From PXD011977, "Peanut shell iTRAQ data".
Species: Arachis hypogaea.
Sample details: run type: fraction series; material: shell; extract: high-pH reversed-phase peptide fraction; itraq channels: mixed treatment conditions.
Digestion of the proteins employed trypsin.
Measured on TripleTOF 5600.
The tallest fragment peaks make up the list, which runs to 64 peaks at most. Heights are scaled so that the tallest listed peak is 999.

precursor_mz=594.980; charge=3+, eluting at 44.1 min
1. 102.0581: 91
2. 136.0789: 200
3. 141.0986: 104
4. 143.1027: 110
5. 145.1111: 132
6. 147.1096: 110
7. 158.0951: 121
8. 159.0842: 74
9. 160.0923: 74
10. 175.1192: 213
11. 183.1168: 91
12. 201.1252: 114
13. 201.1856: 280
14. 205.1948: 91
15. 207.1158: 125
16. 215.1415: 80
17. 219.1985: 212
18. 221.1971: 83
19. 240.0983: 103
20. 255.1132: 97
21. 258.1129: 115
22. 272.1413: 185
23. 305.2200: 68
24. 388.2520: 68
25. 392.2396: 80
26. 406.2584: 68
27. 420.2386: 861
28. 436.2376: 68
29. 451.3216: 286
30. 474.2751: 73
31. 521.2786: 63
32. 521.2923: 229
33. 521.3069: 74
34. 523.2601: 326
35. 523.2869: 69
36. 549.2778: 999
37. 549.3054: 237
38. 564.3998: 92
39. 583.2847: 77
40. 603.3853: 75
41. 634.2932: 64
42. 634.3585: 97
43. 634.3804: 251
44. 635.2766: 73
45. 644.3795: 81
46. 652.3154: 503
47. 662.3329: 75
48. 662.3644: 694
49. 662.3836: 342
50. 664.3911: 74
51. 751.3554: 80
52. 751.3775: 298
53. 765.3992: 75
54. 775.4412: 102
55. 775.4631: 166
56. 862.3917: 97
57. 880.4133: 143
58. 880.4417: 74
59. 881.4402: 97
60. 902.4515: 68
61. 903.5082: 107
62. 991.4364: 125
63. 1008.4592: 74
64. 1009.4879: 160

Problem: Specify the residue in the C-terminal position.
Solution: Residue: arginine (R).

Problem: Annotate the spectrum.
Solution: y1-NH3 at 158.0951, y1 at 175.1192, a1 at 392.2396, b1 at 420.2386, y3 at 436.2376, a2 at 521.2923, y4 at 523.2601, b2 at 549.2778, y5-H2O at 634.2932, a3 at 634.3804, y5-NH3 at 635.2766, y5 at 652.3154, b3 at 662.3644, y6 at 751.3775, b4 at 775.4412, y7-H2O at 862.3917, y7 at 880.4133, b5 at 903.5082, y8-NH3 at 991.4364, y8 at 1008.4592

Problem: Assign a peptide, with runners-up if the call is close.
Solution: {"(itraq8)-DELIQEVESFNR": "99%"}

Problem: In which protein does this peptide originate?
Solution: Protein-lysine N-methyltransferase Ahy_B04g071885 (Ahy_B04g071885, A0A444ZLW1), residues 305 to 316 (other genes whose proteins hold it: 1).

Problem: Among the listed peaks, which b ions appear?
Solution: b1, b2, b3, b4 and b5.

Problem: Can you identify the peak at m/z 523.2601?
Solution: That peak, m/z 523.2601, is y4: the last 4 residues (SFNR), charge 1+.